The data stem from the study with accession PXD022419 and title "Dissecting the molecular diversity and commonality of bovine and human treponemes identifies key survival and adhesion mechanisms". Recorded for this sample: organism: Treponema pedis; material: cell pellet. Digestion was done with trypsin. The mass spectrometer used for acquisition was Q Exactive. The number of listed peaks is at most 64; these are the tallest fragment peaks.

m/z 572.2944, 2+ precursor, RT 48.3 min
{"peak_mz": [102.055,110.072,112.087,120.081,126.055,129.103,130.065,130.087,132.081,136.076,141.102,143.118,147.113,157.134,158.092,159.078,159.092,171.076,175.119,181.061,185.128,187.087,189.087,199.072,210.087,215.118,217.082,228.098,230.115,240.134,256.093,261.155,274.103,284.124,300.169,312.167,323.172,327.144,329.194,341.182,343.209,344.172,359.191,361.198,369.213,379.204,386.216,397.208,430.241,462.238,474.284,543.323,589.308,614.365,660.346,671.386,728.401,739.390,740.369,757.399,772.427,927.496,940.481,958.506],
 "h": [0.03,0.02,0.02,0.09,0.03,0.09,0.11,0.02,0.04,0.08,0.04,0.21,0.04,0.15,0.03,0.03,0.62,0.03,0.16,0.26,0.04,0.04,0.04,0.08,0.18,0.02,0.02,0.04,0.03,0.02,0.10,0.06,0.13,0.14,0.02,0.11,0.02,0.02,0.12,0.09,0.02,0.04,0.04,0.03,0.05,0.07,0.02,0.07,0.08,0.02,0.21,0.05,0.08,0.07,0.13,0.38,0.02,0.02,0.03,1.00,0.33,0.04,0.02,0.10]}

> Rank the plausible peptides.
ESGIPADIWR - high, 99%

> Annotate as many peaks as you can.
ion	m/z
a1	102.055
R-NH3 immonium	112.087
y1-NH3	158.092
W immonium	159.092
y1	175.119
a2	189.087
b2-H2O	199.072
b2	217.082
b3-H2O	256.093
b3	274.103
int(PAD)	284.124
int(IW)	300.169
y2-NH3	344.172
y2	361.198
y6++	379.204
int(IPAD)	397.208
y3	474.284
y4	589.308
y5	660.346
y6-H2O	739.390
y6-NH3	740.369
y6	757.399
y8	927.496

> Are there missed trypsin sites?
None.

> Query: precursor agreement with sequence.
Theoretical m/z 572.2933; mass error +1.9 ppm.

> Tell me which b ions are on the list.
b2 and b3.